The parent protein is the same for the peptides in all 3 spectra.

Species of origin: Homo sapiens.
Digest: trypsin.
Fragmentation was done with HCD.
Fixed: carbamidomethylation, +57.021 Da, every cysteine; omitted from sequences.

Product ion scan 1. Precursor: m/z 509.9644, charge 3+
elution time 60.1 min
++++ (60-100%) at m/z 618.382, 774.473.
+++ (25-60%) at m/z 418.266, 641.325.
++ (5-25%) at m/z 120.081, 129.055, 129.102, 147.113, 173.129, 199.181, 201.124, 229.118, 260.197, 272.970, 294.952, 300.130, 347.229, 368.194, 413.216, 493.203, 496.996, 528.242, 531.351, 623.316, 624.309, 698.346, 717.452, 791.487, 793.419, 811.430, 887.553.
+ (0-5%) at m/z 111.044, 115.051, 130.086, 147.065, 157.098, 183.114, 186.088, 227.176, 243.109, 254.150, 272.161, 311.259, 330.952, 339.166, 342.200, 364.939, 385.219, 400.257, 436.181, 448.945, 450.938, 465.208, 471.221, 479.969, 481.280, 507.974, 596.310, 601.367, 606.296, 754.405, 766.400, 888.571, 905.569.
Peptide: GGGQLDLLGVSLASLK
Match confidence: confident
Lower-ranked matches: none found
Assigned peaks: y6 at 618.382; y8 at 774.473; b7 at 641.325; y4 at 418.266; y1-H2O at 129.102; b6 at 528.242; y5 at 531.351; y3 at 347.229; y7 at 717.452; b7-H2O at 623.316; y1 at 147.113; y4-NH3 2+ at 201.124; b9 at 811.430; b4 at 300.130; internal-LL-CO at 199.181; y2 at 260.197; y9 at 887.553; b5 at 413.216; b9-H2O at 793.419; internal-LD at 229.118; internal-GQ at 186.088; internal-LDL at 342.200; internal-SLA at 272.161; internal-SLA-H2O at 254.150; y4-H2O at 400.257; y1-NH3 at 130.086; internal-GGQ at 243.109; b8 at 754.405; b2 at 115.051; internal-LL at 227.176; a5 at 385.219; internal-GV at 157.098

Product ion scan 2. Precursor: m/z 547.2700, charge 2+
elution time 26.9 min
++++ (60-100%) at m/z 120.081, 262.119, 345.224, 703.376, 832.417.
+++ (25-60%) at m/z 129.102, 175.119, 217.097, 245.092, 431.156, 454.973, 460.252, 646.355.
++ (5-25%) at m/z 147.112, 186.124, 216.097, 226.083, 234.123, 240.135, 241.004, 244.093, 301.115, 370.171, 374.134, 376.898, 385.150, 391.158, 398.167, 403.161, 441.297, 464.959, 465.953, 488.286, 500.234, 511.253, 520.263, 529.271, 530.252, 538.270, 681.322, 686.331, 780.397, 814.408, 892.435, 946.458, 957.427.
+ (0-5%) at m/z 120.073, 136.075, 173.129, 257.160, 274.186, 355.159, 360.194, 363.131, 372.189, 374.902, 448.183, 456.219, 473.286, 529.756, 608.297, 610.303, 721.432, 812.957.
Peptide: FNEGVSN[+0.9840]AVR
Match confidence: confident
Lower-ranked matches: none found
Assigned peaks: immonium F at 120.081; y7 at 703.376; y8 at 832.417; y3 at 345.224; b2 at 262.119; b2-NH3 at 245.092; y4 at 460.252; b4-NH3 at 431.156; y1 at 175.119; y6 at 646.355; b3-NH3 at 374.134; y8-H2O at 814.408; internal-NE at 244.093; y9 at 946.458; b3 at 391.158; internal-NEG at 301.115; a2 at 234.123; y5-H2O at 529.271; internal-NE-CO at 216.097; internal-NE-H2O at 226.083; y5-NH3 at 530.252; y2 at 274.186; y2-NH3 at 257.160; b4 at 448.183

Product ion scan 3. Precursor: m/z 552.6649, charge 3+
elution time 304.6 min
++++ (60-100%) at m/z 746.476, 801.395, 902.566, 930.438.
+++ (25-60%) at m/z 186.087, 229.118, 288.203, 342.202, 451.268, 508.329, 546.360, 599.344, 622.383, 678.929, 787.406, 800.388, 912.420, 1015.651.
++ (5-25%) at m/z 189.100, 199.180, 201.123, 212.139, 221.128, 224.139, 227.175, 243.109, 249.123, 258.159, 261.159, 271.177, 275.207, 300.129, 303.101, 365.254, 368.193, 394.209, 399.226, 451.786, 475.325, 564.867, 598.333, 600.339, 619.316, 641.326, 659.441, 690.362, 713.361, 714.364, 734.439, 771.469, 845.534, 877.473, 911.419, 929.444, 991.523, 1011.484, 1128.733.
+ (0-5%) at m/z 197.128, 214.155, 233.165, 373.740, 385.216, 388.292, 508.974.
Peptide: GGGQLDLLGVSLASLKK
Match confidence: confident
Lower-ranked matches: none found
Assigned peaks: y9 at 902.566; y7 at 746.476; y13 2+ at 678.929; y12 2+ at 622.383; y5 at 546.360; internal-LDL at 342.202; y10 2+ at 508.329; y10 at 1015.651; y6 at 659.441; y11 2+ at 564.867; y4 at 475.325; y9 2+ at 451.786; y8 at 845.534; b4 at 300.129; y14-NH3 2+ at 734.439; internal-DLLG at 399.226; y2 at 275.207; b7 at 641.326; y11 at 1128.733; internal-GGQ at 243.109; y15 2+ at 771.469; y3 at 388.292; y7 2+ at 373.740

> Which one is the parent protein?
Chromosome transmission fidelity protein 18 homolog (CHTF18, Q8WVB6).

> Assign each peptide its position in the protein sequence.
GGGQLDLLGVSLASLK (212-227), GGGQLDLLGVSLASLKK (212-228), FNEGVSNAVR (957-966).

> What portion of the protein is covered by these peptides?
27 of 975 amino acid residues (3%).